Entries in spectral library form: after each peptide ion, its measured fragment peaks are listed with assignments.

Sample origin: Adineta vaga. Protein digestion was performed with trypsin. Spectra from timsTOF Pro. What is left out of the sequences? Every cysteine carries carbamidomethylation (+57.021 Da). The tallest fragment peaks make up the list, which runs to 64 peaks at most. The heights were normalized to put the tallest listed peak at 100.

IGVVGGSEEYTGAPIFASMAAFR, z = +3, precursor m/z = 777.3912
329.146	5	?
343.196	4	?
354.201	4	?
358.214	12	internal PIF
359.232	4	?
393.225	7	y3
415.707	4	?
464.262	13	y4
478.381	6	?
509.249	4	?
523.773	5	?
524.247	5	?
525.741	5	?
537.755	8	?
538.268	6	?
551.262	5	?
555.794	24	y10^2
556.289	7	?
557.295	7	?
566.275	13	?
566.773	18	?
586.283	4	?
595.302	18	y5
610.792	9	?
618.821	4	?
645.356	6	?
674.863	8	?
677.331	5	?
682.336	86	y6
684.374	7	?
689.257	5	?
699.370	7	b8
744.422	8	?
753.372	72	y7
795.348	5	?
798.327	7	?
805.344	6	?
810.387	4	?
818.428	6	?
828.406	28	b9
851.369	4	?
857.508	17	?
900.439	100	y8
911.447	5	?
914.548	6	?
951.402	5	?
970.577	9	?
971.599	4	?
991.478	14	b10
1013.527	19	y9
1048.473	5	?
1092.523	4	b11
1092.576	5	y10-H2O
1110.569	24	y10
1121.843	11	?
1122.208	6	?
1122.513	18	?
1123.166	6	?
1131.539	5	b12-H2O
1149.551	7	b12
1150.538	5	?
1202.582	5	b13-H2O
1220.580	27	b13
1222.570	6	?
Confidence in the match: very high, 99%

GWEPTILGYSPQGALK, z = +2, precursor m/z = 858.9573
244.108	9	b2
294.179	6	internal PTI-H2O
312.190	4	internal PTI
373.151	12	b3
423.228	6	y8-H2O^2
425.276	12	internal PTIL
441.213	8	?
470.264	4	?
530.242	4	?
548.272	10	?
571.250	6	b5
573.250	4	?
574.327	10	?
593.330	5	?
595.355	5	?
600.304	5	?
609.811	4	?
613.366	28	y6
656.337	9	a6
661.295	7	?
661.360	11	?
664.373	4	?
666.326	23	b6-H2O
670.374	12	?
672.799	4	?
672.881	82	y13^2
673.327	5	?
682.333	7	?
684.336	35	b6
688.322	6	?
700.399	48	y7
706.349	6	?
737.400	10	y14^2
762.402	5	?
763.405	5	?
766.356	5	?
769.432	7	?
770.861	4	?
779.407	10	b7-H2O
797.420	27	b7
830.404	9	?
831.410	9	?
837.914	4	?
843.425	5	?
849.954	5	precursor-H2O^2
850.432	8	precursor-NH3^2
850.915	8	?
854.439	5	b8
860.901	6	?
861.424	12	?
861.474	6	?
863.465	21	y8
881.455	5	?
920.483	100	y9
929.480	5	?
948.467	8	?
999.494	4	b9-H2O
1012.053	4	?
1030.514	10	?
1033.569	50	y10
1086.556	6	?
1104.535	4	b10
1146.651	4	y11
1344.745	14	y13
Confidence in the match: very high, 99%

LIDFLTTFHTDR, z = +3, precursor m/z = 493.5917
108.809	3	?
112.818	3	?
115.306	3	?
115.722	3	?
121.361	3	?
124.522	3	?
134.025	3	?
138.277	3	?
147.587	3	?
159.911	3	?
185.764	3	?
192.917	3	?
235.465	14	?
299.181	30	?
329.224	17	?
346.140	17	?
350.167	20	?
362.210	27	internal FLT
368.172	26	?
373.183	17	y3-H2O
377.194	19	?
383.175	21	?
424.172	30	?
439.211	25	y7^2
450.228	54	?
465.238	36	?
477.233	15	internal DFLT
487.234	21	y8-NH3^2
528.231	12	?
528.249	17	y4
531.270	33	?
542.249	19	?
569.292	46	y9^2
600.341	15	?
620.288	11	?
623.256	29	?
628.265	15	?
645.873	22	?
653.393	12	?
672.379	17	?
675.320	100	y5
676.340	19	?
694.358	15	?
707.331	28	?
707.348	12	?
713.320	28	?
719.398	21	?
732.341	28	?
738.387	12	?
741.335	15	?
744.376	18	?
768.411	3	?
776.371	44	y6
788.419	19	?
789.431	23	?
833.389	9	?
859.977	18	?
861.402	23	?
877.404	43	?
877.423	18	y7
990.505	11	y8
991.505	15	?
992.504	22	?
1377.736	17	?
Confidence in the match: very high, 99%

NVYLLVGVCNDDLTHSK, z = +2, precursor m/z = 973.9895
239.108	6	?
312.157	6	?
332.162	5	?
359.197	8	?
371.201	8	y3
377.182	89	b3
390.242	9	internal YLL
440.289	14	?
462.271	5	a4
472.256	11	y4
473.238	6	b4-NH3
489.307	7	internal VYLL
490.268	66	b4
544.311	6	?
558.332	6	?
572.303	5	?
575.359	18	a5
585.336	5	y5
586.332	21	b5-NH3
589.329	16	?
590.343	5	?
596.373	5	?
598.355	7	?
603.351	100	b5
623.785	7	?
647.361	5	?
673.819	5	?
674.433	9	?
686.404	5	?
700.364	13	y6
700.397	6	?
702.422	50	b6
730.358	5	?
742.419	9	b7-NH3
759.443	21	b7
774.304	5	?
785.894	7	y14^2
785.908	6	?
786.399	13	y14^2 13C
830.517	5	a8
831.521	6	?
858.505	6	b8
862.404	8	?
867.428	17	y15^2
921.461	6	?
921.975	8	?
929.426	13	y8
964.932	7	?
965.480	7	precursor-NH3^2
965.498	5	?
965.979	15	precursor-NH3^2 13C
976.768	6	?
1018.541	5	b9
1089.463	36	y9
1113.472	5	?
1120.537	5	?
1188.536	7	y10
1245.553	83	y11
1344.626	29	y12
1345.577	5	?
1345.637	34	y12 13C
1457.712	14	y13
1458.707	16	b13-NH3
1570.797	6	y14
Confidence in the match: very high, 99%

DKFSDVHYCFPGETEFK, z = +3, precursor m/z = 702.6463
244.126	13	b2
294.185	14	y2
344.155	9	?
391.197	7	b3
392.201	12	?
404.200	23	y7^2
415.199	8	b7^2
478.266	8	?
496.724	8	b8^2
496.816	8	?
552.756	12	?
562.745	7	?
576.749	10	b9^2
577.754	11	?
586.262	15	?
591.909	8	?
593.257	30	b5
597.331	8	?
600.928	8	?
605.254	10	?
608.226	8	?
624.512	8	?
632.242	8	?
636.787	10	?
639.787	8	?
639.802	8	?
644.261	8	?
655.744	8	?
658.970	9	?
660.005	8	?
662.254	7	?
664.309	22	y16^3
678.653	8	?
681.095	15	?
693.806	8	?
696.649	26	precursor-H2O^3
696.672	8	?
696.685	10	?
698.978	9	?
699.079	8	?
704.679	8	?
705.656	9	?
707.808	15	y11^2
714.353	8	?
721.656	10	?
722.334	8	?
757.348	9	y12^2
757.847	62	?
807.391	55	y7
820.361	8	?
829.389	14	b7
843.365	13	?
858.377	38	y14^2
858.875	46	y14^2 13C
868.917	10	?
896.375	8	?
931.911	100	y15^2
944.381	8	?
955.451	14	?
1015.919	8	?
1056.437	10	?
1057.082	8	?
1114.489	8	y9
1277.548	15	y10
Confidence in the match: very high, 99%